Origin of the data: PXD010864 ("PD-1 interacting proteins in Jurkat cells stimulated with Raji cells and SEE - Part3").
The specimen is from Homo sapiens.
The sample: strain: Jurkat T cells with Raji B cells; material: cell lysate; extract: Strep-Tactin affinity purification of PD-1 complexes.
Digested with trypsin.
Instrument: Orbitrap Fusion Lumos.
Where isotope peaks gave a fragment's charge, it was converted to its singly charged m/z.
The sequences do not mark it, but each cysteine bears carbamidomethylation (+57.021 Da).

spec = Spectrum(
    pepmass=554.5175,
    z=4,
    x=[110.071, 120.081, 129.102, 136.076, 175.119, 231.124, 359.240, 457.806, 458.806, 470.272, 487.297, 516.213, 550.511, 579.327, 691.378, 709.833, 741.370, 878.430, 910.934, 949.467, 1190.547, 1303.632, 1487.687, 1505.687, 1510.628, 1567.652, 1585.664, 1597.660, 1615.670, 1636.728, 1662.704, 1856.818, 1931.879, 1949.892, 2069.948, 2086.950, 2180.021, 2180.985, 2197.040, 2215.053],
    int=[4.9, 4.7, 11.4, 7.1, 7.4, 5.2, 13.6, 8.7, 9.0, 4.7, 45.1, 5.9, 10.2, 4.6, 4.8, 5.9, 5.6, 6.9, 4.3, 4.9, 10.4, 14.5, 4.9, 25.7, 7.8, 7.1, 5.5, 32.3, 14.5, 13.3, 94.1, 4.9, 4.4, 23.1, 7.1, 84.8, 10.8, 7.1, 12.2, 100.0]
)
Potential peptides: none found